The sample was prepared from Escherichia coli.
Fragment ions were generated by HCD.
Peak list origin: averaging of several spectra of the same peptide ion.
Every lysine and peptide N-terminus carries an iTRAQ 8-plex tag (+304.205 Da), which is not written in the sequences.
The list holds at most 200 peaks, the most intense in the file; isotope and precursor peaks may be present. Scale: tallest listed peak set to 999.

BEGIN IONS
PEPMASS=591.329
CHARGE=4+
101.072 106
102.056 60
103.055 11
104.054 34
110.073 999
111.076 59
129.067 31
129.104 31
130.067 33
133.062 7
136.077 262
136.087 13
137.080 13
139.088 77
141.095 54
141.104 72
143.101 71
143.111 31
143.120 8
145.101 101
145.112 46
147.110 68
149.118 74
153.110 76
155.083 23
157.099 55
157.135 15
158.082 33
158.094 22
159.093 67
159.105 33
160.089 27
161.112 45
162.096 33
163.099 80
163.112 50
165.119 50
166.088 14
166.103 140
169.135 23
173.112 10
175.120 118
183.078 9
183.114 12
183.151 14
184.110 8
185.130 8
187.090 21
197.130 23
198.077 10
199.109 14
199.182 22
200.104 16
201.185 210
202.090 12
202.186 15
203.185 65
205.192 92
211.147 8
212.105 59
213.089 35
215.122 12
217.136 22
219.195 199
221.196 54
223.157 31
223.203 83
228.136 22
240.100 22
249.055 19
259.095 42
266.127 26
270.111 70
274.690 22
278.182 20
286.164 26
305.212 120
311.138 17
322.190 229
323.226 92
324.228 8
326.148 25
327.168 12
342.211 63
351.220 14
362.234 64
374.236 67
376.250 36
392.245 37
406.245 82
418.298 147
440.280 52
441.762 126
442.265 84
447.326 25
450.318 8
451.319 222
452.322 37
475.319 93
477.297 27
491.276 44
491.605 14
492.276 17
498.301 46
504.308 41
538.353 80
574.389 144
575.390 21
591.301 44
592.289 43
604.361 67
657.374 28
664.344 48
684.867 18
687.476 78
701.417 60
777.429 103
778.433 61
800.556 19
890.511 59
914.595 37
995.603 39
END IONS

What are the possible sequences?
LHQQALPDGAHILINDFR
Assignment confidence: very high

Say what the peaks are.
- imm(Q), 101.072
- imm(H), 110.073
- imm(H) M+1, 111.076
- y1-NH3, 158.094
- y1, 175.120
- int GAH, 266.127
- int PDG, 270.111
- b2++, 278.182
- cleaved tag, 305.212
- y2, 322.190
- b3++, 342.211
- b4++, 406.245
- b1, 418.298
- b5++, 441.762
- b5++ M+1, 442.265
- b6++, 498.301
- y5, 664.344
- y6, 777.429
- y6 M+1, 778.433
- y7, 890.511
- b6, 995.603

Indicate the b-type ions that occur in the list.
b1, b2, b3, b4, b5 and b6.

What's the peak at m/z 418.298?
The peak at m/z 418.298 belongs to b1, i.e. the first residue (L), charge 1+.

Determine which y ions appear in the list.
y1, y2, y5, y6 and y7.